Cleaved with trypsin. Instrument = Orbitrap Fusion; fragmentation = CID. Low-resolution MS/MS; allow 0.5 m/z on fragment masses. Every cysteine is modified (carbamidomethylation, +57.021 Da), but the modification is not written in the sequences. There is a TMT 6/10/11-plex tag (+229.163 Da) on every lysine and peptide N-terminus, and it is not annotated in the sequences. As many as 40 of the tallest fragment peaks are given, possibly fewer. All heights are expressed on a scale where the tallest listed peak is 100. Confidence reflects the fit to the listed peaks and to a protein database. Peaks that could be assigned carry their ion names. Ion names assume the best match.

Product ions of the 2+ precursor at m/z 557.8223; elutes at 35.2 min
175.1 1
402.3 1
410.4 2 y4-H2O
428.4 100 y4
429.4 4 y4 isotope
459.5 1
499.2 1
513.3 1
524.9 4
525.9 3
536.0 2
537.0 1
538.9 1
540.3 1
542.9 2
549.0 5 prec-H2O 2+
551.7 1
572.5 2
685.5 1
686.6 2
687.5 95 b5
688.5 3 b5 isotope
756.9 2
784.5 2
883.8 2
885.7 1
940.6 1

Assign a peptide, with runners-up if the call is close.
TAGLDPVGR [99%]

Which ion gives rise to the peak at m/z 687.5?
Assignment for m/z 687.5: b5, i.e. the first 5 residues (TAGLD), charge 1+.

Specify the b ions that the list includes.
b5.

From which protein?
Guanine nucleotide-binding protein G(I)/G(S)/G(T) subunit beta-2 (Gnb2, P62880), residues 34 to 42.